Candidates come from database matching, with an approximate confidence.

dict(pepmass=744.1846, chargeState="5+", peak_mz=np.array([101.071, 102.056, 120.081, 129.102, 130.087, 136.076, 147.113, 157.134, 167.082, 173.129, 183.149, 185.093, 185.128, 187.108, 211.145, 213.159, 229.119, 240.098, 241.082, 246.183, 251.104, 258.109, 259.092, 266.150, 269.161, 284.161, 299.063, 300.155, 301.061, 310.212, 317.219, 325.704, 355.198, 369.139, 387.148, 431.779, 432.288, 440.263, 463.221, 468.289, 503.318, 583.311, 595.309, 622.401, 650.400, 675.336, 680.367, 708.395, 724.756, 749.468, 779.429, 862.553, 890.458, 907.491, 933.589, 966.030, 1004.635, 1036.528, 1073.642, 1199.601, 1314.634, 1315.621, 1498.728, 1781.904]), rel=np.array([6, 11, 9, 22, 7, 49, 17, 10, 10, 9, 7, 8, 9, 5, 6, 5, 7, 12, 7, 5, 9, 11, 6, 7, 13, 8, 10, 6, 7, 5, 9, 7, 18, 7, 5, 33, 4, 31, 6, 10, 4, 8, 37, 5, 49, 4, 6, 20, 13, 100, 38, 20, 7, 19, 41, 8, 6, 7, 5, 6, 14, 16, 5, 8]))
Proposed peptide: RSPVPIVLAASVEEQEETPSVAIDYEQAIYDAVK (prob. 0.99)
Elemental formula: C165H262N40O57 | Mass error: +0.9 ppm | Matched intensity: 86% | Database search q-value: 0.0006 | From protein: Catabolite control protein A (ccpA, P25144) | Position in protein: 138-171 | Residues the ladder does not order: R1-V4, S11-T18, P19-V21, A22-I23, Y30-D31
What each peak is: {"101.071": "imm. Q", "102.056": "imm. E", "129.102": "y1-H2O", "130.087": "y1-NH3", "136.076": "imm. Y", "147.113": "y1", "157.134": "internal LA-CO", "167.082": "internal SP-H2O", "183.149": "internal PI-CO", "185.093": "internal SP", "185.128": "internal LA", "187.108": "internal SV", "211.145": "internal PI", "213.159": "internal IV", "229.119": "internal VE", "240.098": "internal EQ-H2O", "241.082": "internal EE-H2O", "246.183": "y2", "258.109": "internal EQ", "259.092": "internal EE", "266.150": "internal SPV-H2O", "269.161": "b5++", "284.161": "internal SPV", "300.155": "internal AID", "310.212": "internal VPI", "317.219": "y3", "325.704": "b6++", "355.198": "internal PSVA", "431.779": "b8++", "440.263": "b4", "463.221": "internal AIDY", "583.311": "internal PSVAID", "595.309": "y5", "622.401": "a6", "650.400": "b6", "708.395": "y6", "749.468": "b7", "779.429": "y7", "862.553": "b8", "890.458": "y8-NH3", "907.491": "y8", "933.589": "b9", "1004.635": "b10", "1036.528": "y9", "1073.642": "b11-H2O", "1199.601": "y10", "1314.634": "y11", "1498.728": "y13", "1781.904": "y16"}

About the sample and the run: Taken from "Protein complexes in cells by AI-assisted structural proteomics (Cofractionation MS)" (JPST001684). Organism: Bacillus subtilis subsp. subtilis str. 168. Sample conditions: strain: 168. Digestion protease: trypsin. The peptides were measured on Q Exactive.